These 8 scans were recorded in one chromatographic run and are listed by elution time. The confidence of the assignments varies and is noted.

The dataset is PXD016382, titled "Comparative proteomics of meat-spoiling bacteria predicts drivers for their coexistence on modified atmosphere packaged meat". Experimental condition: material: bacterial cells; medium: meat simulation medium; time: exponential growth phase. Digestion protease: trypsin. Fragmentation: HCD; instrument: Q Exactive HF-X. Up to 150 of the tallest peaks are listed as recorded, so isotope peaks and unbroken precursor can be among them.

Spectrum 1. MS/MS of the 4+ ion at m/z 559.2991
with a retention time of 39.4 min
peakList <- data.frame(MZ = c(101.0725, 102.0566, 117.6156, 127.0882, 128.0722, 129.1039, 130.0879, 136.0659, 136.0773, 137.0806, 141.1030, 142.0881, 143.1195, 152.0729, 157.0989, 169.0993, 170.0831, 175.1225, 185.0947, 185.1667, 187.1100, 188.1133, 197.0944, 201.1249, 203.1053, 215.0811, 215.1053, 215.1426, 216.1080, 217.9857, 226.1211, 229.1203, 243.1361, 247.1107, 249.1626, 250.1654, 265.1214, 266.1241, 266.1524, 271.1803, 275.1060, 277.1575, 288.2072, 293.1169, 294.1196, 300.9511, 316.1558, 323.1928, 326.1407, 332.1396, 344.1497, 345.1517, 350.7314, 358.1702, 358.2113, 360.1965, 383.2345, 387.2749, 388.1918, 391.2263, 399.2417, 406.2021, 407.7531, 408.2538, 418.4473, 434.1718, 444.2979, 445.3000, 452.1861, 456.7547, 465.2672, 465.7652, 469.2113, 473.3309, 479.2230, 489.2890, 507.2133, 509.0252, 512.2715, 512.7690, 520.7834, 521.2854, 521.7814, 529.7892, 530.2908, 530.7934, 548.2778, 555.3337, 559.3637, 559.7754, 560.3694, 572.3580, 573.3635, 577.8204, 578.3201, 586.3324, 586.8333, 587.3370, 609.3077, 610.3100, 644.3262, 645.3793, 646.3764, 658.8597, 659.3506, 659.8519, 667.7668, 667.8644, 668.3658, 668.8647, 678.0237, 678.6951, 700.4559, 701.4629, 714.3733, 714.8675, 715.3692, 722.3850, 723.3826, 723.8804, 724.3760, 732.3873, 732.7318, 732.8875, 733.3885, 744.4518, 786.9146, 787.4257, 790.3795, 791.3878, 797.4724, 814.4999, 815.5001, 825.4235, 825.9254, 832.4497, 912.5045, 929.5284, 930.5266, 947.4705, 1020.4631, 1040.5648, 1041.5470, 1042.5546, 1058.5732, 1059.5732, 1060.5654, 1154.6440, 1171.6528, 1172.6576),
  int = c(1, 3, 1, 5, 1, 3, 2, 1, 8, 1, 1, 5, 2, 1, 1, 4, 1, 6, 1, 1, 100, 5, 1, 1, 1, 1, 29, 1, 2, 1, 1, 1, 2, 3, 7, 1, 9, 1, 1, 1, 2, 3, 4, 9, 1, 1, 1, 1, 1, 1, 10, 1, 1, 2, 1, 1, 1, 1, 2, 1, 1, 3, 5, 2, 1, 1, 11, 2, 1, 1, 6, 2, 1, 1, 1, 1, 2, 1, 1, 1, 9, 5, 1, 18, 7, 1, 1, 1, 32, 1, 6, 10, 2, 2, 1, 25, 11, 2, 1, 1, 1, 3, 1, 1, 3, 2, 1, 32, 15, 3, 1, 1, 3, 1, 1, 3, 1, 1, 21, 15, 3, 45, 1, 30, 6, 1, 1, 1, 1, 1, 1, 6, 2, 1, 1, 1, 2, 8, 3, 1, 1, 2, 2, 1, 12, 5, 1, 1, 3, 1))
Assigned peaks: none made
First choice: unidentified

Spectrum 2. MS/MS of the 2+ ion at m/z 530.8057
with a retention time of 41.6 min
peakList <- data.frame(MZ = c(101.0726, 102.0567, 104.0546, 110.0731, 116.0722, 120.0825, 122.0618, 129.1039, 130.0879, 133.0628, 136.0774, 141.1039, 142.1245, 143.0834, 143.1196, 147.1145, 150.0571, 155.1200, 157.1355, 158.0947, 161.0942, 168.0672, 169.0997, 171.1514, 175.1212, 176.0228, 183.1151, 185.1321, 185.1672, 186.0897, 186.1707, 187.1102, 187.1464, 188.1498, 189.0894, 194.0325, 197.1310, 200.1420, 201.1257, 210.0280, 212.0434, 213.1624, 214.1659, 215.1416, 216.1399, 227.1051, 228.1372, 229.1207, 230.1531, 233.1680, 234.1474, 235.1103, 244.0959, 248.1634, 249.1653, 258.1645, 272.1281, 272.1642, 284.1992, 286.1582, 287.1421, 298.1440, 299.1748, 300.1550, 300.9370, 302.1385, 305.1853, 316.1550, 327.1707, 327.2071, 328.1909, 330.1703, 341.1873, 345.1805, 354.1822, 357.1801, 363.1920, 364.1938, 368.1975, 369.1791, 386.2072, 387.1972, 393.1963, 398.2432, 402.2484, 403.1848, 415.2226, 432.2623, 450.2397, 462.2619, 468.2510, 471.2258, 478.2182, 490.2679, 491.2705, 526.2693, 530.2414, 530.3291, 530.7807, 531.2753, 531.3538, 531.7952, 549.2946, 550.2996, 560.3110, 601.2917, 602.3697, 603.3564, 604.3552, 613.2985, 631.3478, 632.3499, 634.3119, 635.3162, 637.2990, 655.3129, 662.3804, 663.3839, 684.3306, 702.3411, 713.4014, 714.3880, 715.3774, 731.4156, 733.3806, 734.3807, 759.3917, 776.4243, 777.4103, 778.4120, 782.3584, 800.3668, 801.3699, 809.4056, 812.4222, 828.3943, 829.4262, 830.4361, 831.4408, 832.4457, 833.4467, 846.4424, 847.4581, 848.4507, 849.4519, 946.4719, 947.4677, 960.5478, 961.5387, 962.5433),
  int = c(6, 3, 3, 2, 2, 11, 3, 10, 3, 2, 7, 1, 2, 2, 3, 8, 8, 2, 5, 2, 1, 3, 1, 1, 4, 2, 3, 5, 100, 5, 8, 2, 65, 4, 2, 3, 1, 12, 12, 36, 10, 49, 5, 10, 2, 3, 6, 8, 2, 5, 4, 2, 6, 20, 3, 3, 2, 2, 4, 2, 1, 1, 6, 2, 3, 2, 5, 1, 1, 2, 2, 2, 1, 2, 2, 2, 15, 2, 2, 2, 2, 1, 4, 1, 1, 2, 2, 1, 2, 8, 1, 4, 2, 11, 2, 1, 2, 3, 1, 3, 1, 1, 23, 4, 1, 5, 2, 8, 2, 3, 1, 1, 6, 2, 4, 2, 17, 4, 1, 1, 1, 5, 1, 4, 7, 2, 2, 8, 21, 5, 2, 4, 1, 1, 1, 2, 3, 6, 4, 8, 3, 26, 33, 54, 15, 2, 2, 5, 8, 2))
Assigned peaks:
y1+ +K 147.1145
y2+ +T 248.1634
y3+ +D 363.1920
y4+ +V 462.2619
y5+ +S 549.2946
y6+ +L 662.3804
y7+ +N(deam) 777.4103
y8+ +A 848.4507
y9+ +L 961.5387
b2+ +VL 213.1624
b3+ +A 284.1992
y1-H2O+ 129.1039
y1-NH3+ 130.0879
y2-H2O+ 230.1531
y3-H2O+ 345.1805
y7-H2O+ 759.3917
y8-H2O+ 830.4361
a2+ 185.1672
int. LA-CO 157.1355
int. SV-H2O 169.0997
int. LS-H2O 183.1151
int. LA 185.1321
int. SV 187.1102
int. LS 201.1257
int. N(deam)L 229.1207
int. N(deam)LS-H2O 298.1440
int. SVD 302.1385
int. N(deam)LS 316.1550
int. SVDT 403.1848
int. N(deam)LSV 415.2226
a2+ 13C 186.1707
b2+ 13C 214.1659
y2+ 13C 249.1653
y3+ 13C 364.1938
y5+ 13C 550.2996
y6+ 13C 663.3839
y7+ 13C 778.4120
y8-H2O+ 13C 831.4408
y8+ 13C 849.4519
y9+ 13C 962.5433
First choice: VLAN(deam)LSVDTK (high)

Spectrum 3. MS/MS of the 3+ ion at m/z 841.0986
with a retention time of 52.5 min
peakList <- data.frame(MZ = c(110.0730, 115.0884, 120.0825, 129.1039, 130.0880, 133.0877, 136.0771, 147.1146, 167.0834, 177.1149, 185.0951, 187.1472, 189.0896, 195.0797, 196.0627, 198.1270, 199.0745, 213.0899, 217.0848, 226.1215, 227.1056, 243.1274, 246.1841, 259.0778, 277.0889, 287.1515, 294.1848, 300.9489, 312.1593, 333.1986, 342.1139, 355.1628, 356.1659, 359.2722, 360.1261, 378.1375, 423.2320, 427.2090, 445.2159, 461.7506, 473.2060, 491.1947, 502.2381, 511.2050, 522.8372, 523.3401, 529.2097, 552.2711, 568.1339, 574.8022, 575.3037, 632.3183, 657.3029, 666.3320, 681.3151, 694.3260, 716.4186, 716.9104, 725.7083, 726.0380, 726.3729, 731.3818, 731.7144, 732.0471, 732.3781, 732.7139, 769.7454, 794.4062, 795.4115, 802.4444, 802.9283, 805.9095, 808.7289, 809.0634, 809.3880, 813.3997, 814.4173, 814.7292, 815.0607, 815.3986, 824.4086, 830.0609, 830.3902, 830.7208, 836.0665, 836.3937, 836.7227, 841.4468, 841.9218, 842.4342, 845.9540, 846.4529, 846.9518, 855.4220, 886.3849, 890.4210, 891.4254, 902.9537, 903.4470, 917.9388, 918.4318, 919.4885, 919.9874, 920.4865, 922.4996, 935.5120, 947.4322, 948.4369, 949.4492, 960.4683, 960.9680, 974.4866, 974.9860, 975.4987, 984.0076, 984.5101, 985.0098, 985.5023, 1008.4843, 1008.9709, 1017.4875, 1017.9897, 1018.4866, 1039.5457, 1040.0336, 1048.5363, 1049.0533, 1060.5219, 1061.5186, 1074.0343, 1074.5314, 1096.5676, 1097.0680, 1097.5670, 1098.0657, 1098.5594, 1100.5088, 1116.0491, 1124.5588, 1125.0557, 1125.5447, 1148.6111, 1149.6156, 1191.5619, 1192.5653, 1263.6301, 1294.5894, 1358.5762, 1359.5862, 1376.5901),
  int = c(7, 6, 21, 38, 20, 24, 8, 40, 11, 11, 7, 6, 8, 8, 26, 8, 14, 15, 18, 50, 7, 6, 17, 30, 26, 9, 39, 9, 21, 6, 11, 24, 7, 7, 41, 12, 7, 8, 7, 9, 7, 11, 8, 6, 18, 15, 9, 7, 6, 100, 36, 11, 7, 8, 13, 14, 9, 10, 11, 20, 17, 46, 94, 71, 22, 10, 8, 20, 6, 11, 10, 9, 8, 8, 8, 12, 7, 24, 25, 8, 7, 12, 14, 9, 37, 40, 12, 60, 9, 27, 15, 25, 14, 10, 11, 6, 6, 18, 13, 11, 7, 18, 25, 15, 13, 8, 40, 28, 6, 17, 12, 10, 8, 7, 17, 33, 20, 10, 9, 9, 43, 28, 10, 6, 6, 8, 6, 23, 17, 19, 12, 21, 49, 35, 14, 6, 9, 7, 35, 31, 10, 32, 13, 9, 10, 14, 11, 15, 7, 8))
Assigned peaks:
y1+ +K 147.1146
y2+ +V 246.1841
y3+ +I 359.2722
y9++ 522.8372
y13++ 716.4186
y15++ +GN(deam) 802.4444
y16++ +S 845.9540
y17++ +F 919.4885
y18++ +E 984.0076
y20++ +PQ 1096.5676
y20+++ 731.3818
b2+ +DT 217.0848
y1-H2O+ 129.1039
y1-NH3+ 130.0880
b2-H2O+ 199.0745
b3-H2O+ 312.1593
a2+ 189.0896
F immonium 120.0825
Y immonium 136.0771
y9++ 13C 523.3401
y20+++ 13C 731.7144
y20+++ 13C2 732.0471
y20+++ 13C3 732.3781
y16++ 13C 846.4529
y16++ 13C2 846.9518
y17++ 13C 919.9874
y17++ 13C2 920.4865
y18++ 13C 984.5101
y18++ 13C2 985.0098
y20++ 13C 1097.0680
y20++ 13C2 1097.5670
y20++ 13C3 1098.0657
First choice: DTLPQEFSGN(deam)NTGDYRVPAVIVK (low) or DTLPQEFSGNN(deam)TGDYRVPAVIVK (very low)
The doubt is over which residue is modified.

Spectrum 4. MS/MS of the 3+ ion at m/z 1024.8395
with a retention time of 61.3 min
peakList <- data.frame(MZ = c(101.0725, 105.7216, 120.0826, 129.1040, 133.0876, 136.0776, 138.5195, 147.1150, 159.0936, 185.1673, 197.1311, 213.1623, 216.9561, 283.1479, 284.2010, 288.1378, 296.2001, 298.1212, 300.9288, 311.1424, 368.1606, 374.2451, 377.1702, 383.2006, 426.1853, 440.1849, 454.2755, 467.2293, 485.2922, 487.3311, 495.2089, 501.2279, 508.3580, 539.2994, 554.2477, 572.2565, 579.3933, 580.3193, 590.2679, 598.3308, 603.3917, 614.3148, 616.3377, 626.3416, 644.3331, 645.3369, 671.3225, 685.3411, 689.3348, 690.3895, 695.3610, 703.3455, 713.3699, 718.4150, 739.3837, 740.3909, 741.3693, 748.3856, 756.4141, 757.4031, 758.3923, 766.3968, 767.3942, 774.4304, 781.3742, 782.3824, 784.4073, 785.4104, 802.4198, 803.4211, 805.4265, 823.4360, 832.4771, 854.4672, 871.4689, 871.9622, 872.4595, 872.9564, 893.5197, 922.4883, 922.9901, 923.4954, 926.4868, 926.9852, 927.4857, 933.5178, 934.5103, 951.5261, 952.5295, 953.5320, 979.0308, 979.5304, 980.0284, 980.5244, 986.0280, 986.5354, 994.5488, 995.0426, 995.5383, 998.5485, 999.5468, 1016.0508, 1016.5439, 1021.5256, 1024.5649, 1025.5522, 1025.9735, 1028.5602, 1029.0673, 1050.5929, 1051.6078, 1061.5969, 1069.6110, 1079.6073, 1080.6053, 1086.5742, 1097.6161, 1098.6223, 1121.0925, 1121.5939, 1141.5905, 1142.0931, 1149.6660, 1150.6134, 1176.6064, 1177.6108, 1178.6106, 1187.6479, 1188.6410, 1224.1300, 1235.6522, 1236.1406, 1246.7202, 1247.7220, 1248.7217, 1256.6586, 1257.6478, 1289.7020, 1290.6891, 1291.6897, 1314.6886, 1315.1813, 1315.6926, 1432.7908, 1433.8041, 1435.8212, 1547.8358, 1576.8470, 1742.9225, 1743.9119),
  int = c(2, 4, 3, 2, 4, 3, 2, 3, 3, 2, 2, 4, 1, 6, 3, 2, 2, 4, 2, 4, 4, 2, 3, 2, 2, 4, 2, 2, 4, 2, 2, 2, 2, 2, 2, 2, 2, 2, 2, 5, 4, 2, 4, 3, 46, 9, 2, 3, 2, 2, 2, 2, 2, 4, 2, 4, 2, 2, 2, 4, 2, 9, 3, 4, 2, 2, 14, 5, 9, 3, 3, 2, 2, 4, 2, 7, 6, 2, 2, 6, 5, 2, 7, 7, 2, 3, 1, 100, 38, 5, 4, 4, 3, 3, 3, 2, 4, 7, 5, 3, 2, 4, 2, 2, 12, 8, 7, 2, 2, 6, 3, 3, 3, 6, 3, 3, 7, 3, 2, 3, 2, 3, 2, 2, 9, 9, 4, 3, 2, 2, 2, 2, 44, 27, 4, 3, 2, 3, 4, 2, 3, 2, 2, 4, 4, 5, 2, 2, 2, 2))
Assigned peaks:
y1+ +K 147.1150
y3+ +NL 374.2451
y4+ +I 487.3311
y11+ 1256.6586
y14++ +EFL 823.4360
y15+ +P 1742.9225
y15++ 871.9622
y16++ +T 922.4883
y17++ +I 979.0308
y18++ +V 1028.5602
b2+ +YF 311.1424
b3+ +E 440.1849
y1-H2O+ 129.1040
y20-NH3++ 1141.5905
a2+ 283.1479
Q immonium 101.0725
F immonium 120.0826
Y immonium 136.0776
W immonium 159.0936
y15++ 13C 872.4595
y15++ 13C2 872.9564
y16++ 13C 922.9901
y16++ 13C2 923.4954
y17++ 13C 979.5304
y17++ 13C2 980.0284
y17++ 13C3 980.5244
y18++ 13C 1029.0673
y20-NH3++ 13C 1142.0931
y15+ 13C 1743.9119
First choice: YFEWM(ox)QDVITPEFLSTHEVTDINLK as its M+1 isotope (low) or YFEWM(ox)Q(deam)DVITPEFLSTHEVTDINLK (very low) or YFEW(ox)MQDVITPEFLSTHEVTDINLK as its M+1 isotope (very low)

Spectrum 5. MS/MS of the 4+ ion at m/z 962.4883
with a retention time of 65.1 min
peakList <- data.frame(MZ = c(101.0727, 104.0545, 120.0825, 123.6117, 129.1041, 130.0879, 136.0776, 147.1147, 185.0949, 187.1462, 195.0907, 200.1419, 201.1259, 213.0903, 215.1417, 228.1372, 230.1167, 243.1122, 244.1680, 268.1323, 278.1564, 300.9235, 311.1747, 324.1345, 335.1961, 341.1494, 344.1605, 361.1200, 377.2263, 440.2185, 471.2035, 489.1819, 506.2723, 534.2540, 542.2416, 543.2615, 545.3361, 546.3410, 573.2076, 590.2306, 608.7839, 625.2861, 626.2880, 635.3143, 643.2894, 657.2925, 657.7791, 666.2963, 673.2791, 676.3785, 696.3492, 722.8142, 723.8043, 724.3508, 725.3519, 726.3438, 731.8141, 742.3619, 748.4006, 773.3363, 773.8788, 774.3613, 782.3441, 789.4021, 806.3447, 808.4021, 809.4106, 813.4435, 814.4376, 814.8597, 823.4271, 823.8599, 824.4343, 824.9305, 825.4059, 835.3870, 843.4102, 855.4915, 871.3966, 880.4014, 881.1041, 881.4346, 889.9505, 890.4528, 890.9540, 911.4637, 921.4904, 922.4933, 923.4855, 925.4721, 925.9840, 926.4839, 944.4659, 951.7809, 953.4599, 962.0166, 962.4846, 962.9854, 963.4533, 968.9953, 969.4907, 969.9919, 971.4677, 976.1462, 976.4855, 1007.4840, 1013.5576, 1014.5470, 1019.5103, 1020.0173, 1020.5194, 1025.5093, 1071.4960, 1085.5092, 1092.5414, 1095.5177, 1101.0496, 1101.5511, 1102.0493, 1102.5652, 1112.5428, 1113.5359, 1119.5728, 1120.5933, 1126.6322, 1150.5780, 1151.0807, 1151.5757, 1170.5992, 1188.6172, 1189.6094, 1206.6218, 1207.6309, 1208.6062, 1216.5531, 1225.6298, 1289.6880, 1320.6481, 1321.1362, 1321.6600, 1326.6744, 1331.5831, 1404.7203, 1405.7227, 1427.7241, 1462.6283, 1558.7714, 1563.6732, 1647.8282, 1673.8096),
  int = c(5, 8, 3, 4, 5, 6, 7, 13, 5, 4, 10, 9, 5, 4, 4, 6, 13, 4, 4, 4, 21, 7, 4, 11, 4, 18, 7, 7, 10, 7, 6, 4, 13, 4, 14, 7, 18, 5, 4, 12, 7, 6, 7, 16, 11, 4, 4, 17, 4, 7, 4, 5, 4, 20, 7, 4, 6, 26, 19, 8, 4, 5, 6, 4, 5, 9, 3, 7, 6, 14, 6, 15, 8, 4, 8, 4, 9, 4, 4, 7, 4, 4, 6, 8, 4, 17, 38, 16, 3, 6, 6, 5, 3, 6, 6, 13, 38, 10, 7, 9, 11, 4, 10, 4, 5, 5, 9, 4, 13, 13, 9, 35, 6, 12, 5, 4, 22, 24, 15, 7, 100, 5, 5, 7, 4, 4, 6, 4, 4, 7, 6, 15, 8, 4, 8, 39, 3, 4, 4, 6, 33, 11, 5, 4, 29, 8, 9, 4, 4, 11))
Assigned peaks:
y1+ +K 147.1147
y3+ +ST 335.1961
y5+ +PL 545.3361
y6+ +M 676.3785
y7+ +H 813.4435
y9+ +SL 1013.5576
y10+ +L 1126.6322
y11+ +Y 1289.6880
y12+ +D 1404.7203
y15+ +ATA 1647.8282
y15++ 824.4343
y16++ +M 889.9505
y17++ +A 925.4721
y18++ +S 968.9953
y19++ +T 1019.5103
y20++ +Y 1101.0496
y21++ +V 1150.5780
y24++ +PDQ 1320.6481
b2+ +NL 228.1372
b7+ 808.4021
b8+ +I 921.4904
b10+ +PT 1119.5728
b11+ +S 1206.6218
b14++ +PDQ 773.8788
b15++ +V 823.4271
y1-H2O+ 129.1041
y1-NH3+ 130.0879
y20-NH3++ 1092.5414
b3-H2O+ 311.1747
b11-H2O+ 1188.6172
b19-H2O++ 1025.5093
a2+ 200.1419
int. PDQ 341.1494
int. PDQV 440.2185
int. PTSPDQ 626.2880
Q immonium 101.0727
M immonium 104.0545
Y immonium 136.0776
y5+ 13C 546.3410
b7+ 13C 809.4106
y15++ 13C 824.9305
y16++ 13C 890.4528
y16++ 13C2 890.9540
b8+ 13C 922.4933
y18++ 13C 969.4907
y18++ 13C2 969.9919
y19++ 13C 1020.0173
y19++ 13C2 1020.5194
y20++ 13C 1101.5511
y20++ 13C2 1102.0493
y21++ 13C 1151.0807
y21++ 13C2 1151.5757
b11+ 13C 1207.6309
y12+ 13C 1405.7227
First choice: NLTINHDIPTSPDQVYTSAMATADYLSLHMPLSTK as its M+1 isotope (high)

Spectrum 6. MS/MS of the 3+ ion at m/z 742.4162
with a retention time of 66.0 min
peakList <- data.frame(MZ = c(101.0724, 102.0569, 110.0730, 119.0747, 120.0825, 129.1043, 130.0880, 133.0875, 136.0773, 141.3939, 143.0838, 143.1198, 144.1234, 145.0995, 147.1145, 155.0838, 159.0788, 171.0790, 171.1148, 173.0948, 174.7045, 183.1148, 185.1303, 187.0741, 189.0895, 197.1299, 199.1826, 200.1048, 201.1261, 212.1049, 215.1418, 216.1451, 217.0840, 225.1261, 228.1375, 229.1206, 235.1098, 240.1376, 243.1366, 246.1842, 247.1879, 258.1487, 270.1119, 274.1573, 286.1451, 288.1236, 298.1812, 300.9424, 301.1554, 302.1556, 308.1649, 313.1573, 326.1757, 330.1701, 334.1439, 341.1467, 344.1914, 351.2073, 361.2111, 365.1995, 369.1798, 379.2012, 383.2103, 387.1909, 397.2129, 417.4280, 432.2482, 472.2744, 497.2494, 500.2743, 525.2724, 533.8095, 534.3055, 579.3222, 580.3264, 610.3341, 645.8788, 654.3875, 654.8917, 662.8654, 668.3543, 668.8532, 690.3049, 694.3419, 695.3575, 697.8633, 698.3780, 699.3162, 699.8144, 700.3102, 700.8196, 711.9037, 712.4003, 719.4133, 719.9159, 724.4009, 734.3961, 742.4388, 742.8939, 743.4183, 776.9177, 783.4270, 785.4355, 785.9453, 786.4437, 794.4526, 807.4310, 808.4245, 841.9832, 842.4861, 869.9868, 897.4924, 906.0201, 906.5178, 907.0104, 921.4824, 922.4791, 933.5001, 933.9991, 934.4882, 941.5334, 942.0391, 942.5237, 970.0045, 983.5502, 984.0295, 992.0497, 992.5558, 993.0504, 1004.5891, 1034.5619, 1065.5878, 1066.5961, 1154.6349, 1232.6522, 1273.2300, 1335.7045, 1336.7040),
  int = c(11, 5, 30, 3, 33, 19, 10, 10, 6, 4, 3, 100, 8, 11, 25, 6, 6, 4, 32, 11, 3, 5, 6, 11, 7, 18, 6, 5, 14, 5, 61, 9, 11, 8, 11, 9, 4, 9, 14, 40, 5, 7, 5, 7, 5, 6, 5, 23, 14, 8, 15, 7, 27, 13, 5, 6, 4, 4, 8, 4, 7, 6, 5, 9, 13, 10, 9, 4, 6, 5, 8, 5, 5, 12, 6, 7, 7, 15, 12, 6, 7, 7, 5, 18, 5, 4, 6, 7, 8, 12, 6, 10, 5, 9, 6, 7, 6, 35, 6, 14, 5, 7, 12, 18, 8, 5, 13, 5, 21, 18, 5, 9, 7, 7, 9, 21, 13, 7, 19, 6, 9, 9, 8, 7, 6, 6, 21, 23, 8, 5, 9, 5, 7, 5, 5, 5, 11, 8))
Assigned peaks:
y3+ +HLN 383.2103
y4+ +N 497.2494
y5+ +I 610.3341
y7+ +AI 794.4526
y9+ +PL 1004.5891
y11++ +FR 654.3875
y12++ +D 711.9037
y13++ +F 785.4355
y14++ +L 841.9832
y15++ +Q 906.0201
y16++ +A 941.5334
y17++ +T 992.0497
b2+ +EI 243.1366
y2-H2O+ 228.1375
y2-NH3+ 229.1206
y11-NH3++ 645.8788
y13-NH3++ 776.9177
y15-NH3++ 897.4924
y17-NH3++ 983.5502
b2-H2O+ 225.1261
b3-H2O+ 326.1757
b4-H2O+ 397.2129
b5-H2O+ 525.2724
a1+ 102.0569
a2+ 215.1418
int. TAQ 301.1554
Q immonium 101.0724
H immonium 110.0730
F immonium 120.0825
a2+ 13C 216.1451
y11++ 13C 654.8917
y12++ 13C 712.4003
y14++ 13C 842.4861
y15++ 13C 906.5178
y16++ 13C 942.0391
y17++ 13C 992.5558
y17++ 13C2 993.0504
First choice: EITAQLFDFRPLAIINHLN (high)

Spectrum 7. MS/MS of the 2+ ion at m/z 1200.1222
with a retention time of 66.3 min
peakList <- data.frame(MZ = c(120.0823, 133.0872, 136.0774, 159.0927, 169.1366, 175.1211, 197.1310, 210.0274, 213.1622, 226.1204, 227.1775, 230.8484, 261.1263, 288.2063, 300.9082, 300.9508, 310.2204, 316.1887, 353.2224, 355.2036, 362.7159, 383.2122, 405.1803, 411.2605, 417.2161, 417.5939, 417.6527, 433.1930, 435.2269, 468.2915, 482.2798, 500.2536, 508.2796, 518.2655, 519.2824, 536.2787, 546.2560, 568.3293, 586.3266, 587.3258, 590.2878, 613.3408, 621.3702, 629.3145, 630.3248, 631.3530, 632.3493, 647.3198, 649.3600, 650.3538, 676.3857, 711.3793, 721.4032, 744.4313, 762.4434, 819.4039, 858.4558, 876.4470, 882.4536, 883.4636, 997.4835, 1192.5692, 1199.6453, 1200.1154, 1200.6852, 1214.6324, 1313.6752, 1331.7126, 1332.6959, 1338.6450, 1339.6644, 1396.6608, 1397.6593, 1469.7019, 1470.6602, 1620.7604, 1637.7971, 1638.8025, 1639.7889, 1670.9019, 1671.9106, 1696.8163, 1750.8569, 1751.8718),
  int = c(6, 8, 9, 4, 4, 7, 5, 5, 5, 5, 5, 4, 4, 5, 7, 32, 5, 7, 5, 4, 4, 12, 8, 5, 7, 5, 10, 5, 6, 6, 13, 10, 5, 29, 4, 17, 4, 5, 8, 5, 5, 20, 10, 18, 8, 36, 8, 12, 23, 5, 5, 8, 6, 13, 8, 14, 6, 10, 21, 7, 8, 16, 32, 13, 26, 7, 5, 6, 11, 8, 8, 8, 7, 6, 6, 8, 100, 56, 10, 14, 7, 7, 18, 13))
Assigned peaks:
y1+ +R 175.1211
y2+ +L 288.2063
y5+ +FFE 711.3793
y7+ +GN 882.4536
y8+ +N(deam) 997.4835
y11+ +NNI 1338.6450
y12+ +M 1469.7019
y14+ +PA 1637.7971
y14++ 819.4039
y15+ +L 1750.8569
b4+ 435.2269
b5+ +T 536.2787
b6+ +I 649.3600
b7+ +L 762.4434
y14-NH3+ 1620.7604
b4-H2O+ 417.2161
b5-H2O+ 518.2655
b6-H2O+ 631.3530
b7-H2O+ 744.4313
a5+ 508.2796
a6+ 621.3702
precursor++ 1200.1154
int. IL 227.1775
int. TTI 316.1887
F immonium 120.0823
Y immonium 136.0774
y7+ 13C 883.4636
y14+ 13C 1638.8025
y15+ 13C 1751.8718
First choice: IGYTTILPAMNNIN(deam)GNFFELR (high)

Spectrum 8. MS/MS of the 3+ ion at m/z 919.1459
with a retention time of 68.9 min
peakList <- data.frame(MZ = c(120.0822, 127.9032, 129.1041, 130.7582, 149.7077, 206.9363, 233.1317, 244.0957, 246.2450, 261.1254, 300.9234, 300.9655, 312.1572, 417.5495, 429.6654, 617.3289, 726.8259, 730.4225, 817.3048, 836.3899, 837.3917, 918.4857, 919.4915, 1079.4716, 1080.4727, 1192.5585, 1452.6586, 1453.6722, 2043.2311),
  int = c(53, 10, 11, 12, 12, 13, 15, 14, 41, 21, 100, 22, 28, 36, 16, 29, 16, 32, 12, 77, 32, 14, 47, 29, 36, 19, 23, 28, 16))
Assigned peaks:
y7+ 836.3899
y9+ +NE 1079.4716
y10+ +I 1192.5585
y12+ +PY 1452.6586
y12++ 726.8259
b5+ 617.3289
b6+ +I 730.4225
y1-H2O+ 129.1041
int. PVD 312.1572
F immonium 120.0822
y7+ 13C 837.3917
y9+ 13C 1080.4727
y12+ 13C 1453.6722
First choice: LIFNEILPVDFPYINEPSEDNFK as its M+2 isotope (fairly high)